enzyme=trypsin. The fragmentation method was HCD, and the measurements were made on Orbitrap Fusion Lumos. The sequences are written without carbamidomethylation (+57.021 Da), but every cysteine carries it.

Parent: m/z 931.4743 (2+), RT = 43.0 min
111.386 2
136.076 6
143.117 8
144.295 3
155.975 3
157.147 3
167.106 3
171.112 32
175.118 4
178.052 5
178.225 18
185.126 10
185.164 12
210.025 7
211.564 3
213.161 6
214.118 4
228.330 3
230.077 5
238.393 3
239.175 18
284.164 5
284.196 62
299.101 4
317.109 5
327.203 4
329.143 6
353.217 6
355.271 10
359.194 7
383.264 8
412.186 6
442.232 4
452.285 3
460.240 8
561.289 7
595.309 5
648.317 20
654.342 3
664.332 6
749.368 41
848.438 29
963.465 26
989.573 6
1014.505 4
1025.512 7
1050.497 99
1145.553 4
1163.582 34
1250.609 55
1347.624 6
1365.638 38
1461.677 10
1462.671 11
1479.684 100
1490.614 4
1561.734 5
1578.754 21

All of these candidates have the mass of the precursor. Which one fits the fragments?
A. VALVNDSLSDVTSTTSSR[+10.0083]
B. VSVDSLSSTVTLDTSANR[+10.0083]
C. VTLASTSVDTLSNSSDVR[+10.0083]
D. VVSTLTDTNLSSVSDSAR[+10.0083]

Option A, VALVNDSLSDVTSTTSSR[+10.0083].

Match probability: 0.99
Annotation: a2 (143.117); b2 (171.112); y1 (185.126); internal LV-CO (185.164); internal LV (213.161); internal VN (214.118); internal ND (230.077); b3 (284.196); internal NDS-H2O (299.101); internal NDS (317.109); internal LVN (327.203); a4 (355.271); y3 (359.194); b4 (383.264); y4-H2O (442.232); y4 (460.240); y5 (561.289); b6-NH3 (595.309); y6 (648.317); y7 (749.368); y8 (848.438); y9 (963.465); b10 (1014.505); y10 (1050.497); y11 (1163.582); y12 (1250.609); y13-H2O (1347.624); y13 (1365.638); y14-H2O (1461.677); y14-NH3 (1462.671); y14 (1479.684); y15-NH3 (1561.734); y15 (1578.754)